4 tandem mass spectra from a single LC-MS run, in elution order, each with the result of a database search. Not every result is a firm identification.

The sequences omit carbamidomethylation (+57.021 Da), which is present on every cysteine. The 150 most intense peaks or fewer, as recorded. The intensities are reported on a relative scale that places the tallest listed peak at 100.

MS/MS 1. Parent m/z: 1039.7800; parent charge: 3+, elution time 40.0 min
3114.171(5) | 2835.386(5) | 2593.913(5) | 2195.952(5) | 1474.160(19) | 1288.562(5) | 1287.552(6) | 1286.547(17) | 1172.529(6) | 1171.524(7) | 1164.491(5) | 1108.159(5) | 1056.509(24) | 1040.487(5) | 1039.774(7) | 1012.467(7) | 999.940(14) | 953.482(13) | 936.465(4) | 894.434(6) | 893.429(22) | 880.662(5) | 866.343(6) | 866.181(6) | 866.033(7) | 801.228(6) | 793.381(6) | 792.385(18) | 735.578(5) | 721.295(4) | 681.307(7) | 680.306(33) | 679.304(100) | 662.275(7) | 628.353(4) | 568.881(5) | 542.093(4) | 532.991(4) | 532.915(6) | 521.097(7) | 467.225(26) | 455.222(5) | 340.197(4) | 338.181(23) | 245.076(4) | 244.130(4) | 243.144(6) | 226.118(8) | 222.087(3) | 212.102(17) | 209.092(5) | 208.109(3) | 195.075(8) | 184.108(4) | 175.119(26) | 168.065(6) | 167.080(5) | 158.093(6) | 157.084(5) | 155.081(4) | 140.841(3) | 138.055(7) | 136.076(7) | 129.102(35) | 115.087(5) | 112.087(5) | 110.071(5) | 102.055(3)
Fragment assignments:
- y1, 175.119
- y2, 338.181
- y3, 467.225
- y5, 679.304
- y6, 792.385
- y7, 893.429
- y8, 1056.509
- y9, 1171.524
- y10, 1286.547
- b2, 212.102
- b3, 340.197
- b4, 455.222
- y1-NH3, 158.093
- y5-NH3, 662.275
- y20-NH3++, 1164.491
- b2-NH3, 195.075
- b14-H2O++, 721.295
- a2, 184.108
- internal NK, 243.144
- internal KD, 244.130
- internal DE, 245.076
- E immonium, 102.055
- R-NH3 immonium, 112.087
- Y immonium, 136.076
- y5 13C, 680.306
- y5 13C2, 681.307
- y7 13C, 894.434
- y9 13C, 1172.529
- y10 13C, 1287.552
- y10 13C2, 1288.562
Sequence: PNKDTSENADGQSDENKDDYTIPDEYR isolated at M+1 (prob. 0.90)
Elemental formula: C127H190N36O56; Theoretical neutral mass: 3115.3126 Da; Species: Homo sapiens

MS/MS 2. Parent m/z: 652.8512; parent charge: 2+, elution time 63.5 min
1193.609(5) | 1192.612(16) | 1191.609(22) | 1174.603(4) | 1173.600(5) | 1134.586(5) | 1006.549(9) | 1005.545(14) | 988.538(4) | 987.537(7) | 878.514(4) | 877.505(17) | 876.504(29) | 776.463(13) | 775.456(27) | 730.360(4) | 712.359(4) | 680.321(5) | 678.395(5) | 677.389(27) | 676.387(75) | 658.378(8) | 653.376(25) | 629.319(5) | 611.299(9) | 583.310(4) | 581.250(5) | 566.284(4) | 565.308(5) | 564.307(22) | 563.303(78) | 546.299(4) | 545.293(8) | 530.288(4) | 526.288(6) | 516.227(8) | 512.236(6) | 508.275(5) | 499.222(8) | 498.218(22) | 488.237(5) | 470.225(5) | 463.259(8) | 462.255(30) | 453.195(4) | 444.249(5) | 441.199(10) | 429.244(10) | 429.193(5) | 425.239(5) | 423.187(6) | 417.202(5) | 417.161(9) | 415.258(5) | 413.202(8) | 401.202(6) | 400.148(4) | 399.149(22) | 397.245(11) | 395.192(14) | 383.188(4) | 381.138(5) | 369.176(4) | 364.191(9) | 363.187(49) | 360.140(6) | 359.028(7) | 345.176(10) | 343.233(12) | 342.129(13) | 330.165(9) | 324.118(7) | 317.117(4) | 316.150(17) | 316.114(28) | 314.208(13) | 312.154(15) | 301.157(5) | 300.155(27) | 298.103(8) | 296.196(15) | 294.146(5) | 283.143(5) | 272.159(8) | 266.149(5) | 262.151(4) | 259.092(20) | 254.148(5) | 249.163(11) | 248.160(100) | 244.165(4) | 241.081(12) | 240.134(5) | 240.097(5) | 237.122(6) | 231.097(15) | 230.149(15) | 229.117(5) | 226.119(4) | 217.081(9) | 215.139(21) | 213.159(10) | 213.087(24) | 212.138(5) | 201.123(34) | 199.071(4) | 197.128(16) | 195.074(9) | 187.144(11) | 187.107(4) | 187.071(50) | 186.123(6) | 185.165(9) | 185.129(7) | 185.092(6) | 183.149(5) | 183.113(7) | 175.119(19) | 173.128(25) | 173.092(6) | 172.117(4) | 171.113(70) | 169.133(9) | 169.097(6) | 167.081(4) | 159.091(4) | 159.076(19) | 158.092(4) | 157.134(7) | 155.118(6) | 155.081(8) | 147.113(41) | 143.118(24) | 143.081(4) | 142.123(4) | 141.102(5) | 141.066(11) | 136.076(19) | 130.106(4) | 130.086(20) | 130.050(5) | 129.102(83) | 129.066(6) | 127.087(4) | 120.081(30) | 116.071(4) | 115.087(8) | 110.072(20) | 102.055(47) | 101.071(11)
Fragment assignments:
- y1, 147.113
- y2, 248.160
- y3, 363.187
- y4, 462.255
- y5, 563.303
- y6, 676.387
- y7, 775.456
- y8, 876.504
- y9, 1005.545
- y10, 1134.586
- y11, 1191.609
- b2, 171.113
- b3, 300.155
- b4, 429.193
- b6, 629.319
- y1-H2O, 129.102
- y1-NH3, 130.086
- y2-H2O, 230.149
- y3-H2O, 345.176
- y4-H2O, 444.249
- y5-H2O, 545.293
- y6-H2O, 658.378
- y9-H2O, 987.537
- y11-H2O, 1173.600
- b5-H2O, 512.236
- b6-H2O, 611.299
- a2, 143.118
- a3, 272.159
- a4, 401.202
- internal GE-CO, 159.076
- internal TV-CO, 173.128
- internal TV-H2O, 183.113
- internal VI-CO, 185.165
- internal GE, 187.071
- internal IT-CO, 187.144
- internal IT-H2O, 197.128
- internal DT-H2O, 199.071
- internal TV, 201.123
- internal ET-H2O, 213.087
- internal VI, 213.159
- internal IT, 215.139
- internal DT, 217.081
- internal ET, 231.097
- internal EE-H2O, 241.081
- internal EE, 259.092
- internal TVI-H2O, 296.196
- internal GEE-H2O, 298.103
- internal ETV-H2O, 312.154
- internal TVI, 314.208
- internal GEE, 316.114
- internal TVD, 316.150
- internal ETV, 330.165
- internal EET-H2O, 342.129
- internal EET, 360.140
- internal GEET, 417.161
- E immonium, 102.055
- y1-H2O 13C, 130.106
- b2 13C, 172.117
- y2 13C, 249.163
- b3 13C, 301.157
- internal GEE 13C, 317.117
- y3 13C, 364.191
- y4 13C, 463.259
- y5-H2O 13C, 546.299
- y5 13C, 564.307
- y5 13C2, 565.308
- y6 13C, 677.389
- y6 13C2, 678.395
- y7 13C, 776.463
- y8 13C, 877.505
- y8 13C2, 878.514
- y9-H2O 13C, 988.538
- y9 13C, 1006.549
- y11-H2O 13C, 1174.603
- y11 13C, 1192.612
- y11 13C2, 1193.609
Sequence: IGEETVITVDTK (prob. 0.99)
Elemental formula: C56H97N13O22; Theoretical neutral mass: 1303.6871 Da; Species: Homo sapiens

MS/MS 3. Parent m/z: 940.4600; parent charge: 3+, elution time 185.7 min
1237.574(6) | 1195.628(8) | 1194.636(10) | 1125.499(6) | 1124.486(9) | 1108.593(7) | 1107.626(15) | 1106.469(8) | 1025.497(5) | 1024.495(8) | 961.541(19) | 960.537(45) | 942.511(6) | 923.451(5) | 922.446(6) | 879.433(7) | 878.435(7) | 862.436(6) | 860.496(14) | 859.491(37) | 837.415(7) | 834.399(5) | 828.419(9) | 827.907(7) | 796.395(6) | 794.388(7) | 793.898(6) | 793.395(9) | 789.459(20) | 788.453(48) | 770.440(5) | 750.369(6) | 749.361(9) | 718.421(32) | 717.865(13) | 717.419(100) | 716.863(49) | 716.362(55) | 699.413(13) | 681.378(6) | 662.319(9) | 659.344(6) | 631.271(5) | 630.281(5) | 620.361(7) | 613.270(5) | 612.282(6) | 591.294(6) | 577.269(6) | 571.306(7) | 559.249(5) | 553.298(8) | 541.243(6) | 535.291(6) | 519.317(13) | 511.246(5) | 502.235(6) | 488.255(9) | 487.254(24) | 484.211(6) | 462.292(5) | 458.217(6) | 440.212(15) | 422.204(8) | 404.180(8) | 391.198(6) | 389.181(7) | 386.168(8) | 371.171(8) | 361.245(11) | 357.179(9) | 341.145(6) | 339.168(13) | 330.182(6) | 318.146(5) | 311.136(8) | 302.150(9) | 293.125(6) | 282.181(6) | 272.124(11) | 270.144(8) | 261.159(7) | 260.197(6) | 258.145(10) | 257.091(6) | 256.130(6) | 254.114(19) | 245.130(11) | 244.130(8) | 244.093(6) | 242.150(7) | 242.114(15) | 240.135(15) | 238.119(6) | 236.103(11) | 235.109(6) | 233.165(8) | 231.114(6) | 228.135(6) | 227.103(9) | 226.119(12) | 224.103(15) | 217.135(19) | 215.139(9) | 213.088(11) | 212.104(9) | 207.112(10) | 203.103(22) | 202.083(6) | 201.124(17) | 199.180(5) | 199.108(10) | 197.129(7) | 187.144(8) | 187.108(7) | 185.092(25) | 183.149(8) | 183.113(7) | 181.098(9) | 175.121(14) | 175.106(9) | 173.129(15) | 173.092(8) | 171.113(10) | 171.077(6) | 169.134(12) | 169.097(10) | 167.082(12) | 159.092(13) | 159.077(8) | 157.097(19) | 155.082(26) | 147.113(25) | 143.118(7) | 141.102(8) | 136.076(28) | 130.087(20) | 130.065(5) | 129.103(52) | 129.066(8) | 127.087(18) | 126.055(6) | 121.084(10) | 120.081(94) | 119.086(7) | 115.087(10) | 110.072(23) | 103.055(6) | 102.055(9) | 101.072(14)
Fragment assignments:
- y1, 147.113
- y2, 260.197
- y3, 361.245
- y4, 462.292
- y5, 519.317
- y6, 620.361
- y7, 717.419
- y8, 788.453
- y9, 859.491
- y10, 960.537
- y12, 1194.636
- b2, 203.103
- b4, 404.180
- b12, 1124.486
- b13, 1237.574
- y1-H2O, 129.103
- y1-NH3, 130.087
- y8-H2O, 770.440
- b2-H2O, 185.092
- b3-H2O, 272.124
- b4-H2O, 386.168
- b6-NH3, 631.271
- b12-H2O, 1106.469
- a2, 175.106
- internal GPS-H2O, 224.103
- internal TAA-H2O, 226.119
- internal PTG-H2O, 238.119
- internal AAP, 240.135
- internal GPS, 242.114
- internal TAA, 244.130
- internal PTG, 256.130
- internal GSL, 258.145
- internal APT, 270.144
- internal PFG, 302.150
- internal PTGT, 357.179
- internal PFGS, 389.181
- internal FTAA, 391.198
- internal PTGTTI, 571.306
- F immonium, 120.081
- F immonium 13C, 121.084
- y7 13C, 718.421
- y8 13C, 789.459
- y9 13C, 860.496
- y10 13C, 961.541
- b12 13C, 1125.499
Sequence: TTSNPFGSTSGSLFGPSSFTAAPTGTTIK (prob. 0.90)
Elemental formula: C124H191N31O44; Theoretical neutral mass: 2818.3661 Da; Species: Homo sapiens

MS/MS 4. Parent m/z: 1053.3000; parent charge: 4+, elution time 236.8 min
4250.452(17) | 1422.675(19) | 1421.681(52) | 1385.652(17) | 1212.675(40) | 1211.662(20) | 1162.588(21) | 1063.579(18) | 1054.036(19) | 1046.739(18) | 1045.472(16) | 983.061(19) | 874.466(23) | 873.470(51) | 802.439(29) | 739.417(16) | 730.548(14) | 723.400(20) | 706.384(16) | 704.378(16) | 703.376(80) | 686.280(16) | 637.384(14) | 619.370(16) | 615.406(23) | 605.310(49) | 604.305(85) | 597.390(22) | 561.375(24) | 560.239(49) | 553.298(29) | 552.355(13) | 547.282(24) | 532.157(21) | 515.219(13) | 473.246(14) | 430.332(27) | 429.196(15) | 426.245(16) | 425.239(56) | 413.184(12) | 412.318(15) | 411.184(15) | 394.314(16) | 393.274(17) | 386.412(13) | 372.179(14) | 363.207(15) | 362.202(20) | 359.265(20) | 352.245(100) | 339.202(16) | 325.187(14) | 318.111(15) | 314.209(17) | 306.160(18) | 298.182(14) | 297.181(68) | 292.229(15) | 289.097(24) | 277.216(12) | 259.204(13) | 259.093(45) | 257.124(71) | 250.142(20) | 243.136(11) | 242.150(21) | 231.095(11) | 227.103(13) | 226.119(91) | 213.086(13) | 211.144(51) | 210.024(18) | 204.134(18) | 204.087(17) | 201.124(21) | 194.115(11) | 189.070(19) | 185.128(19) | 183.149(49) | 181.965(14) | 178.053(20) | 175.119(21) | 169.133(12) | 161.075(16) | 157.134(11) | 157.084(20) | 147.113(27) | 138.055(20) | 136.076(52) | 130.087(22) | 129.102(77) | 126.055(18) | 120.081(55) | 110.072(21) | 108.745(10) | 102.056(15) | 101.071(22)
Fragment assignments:
- y1, 147.113
- y2, 204.134
- y4, 362.202
- y6, 547.282
- y7, 604.305
- y8, 703.376
- y9, 802.439
- y10, 873.470
- y13, 1211.662
- y1-H2O, 129.102
- y1-NH3, 130.087
- Q immonium, 101.071
- E immonium, 102.056
- F immonium, 120.081
- y7 13C, 605.310
- y8 13C, 704.378
- y10 13C, 874.466
Sequence: (ac)-M(ox)EELIPLVNRLQDAFSALGQSCLLELPQIAVVGGQSAGK (prob. 0.60)

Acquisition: The sample was prepared from Homo sapiens. Sample details: material: peripheral blood mononuclear cells; treatment: inflammatory stimulation; extract: nuclear proteins; method: Q Exactive LC-MS/MS. Fragmentation method: HCD.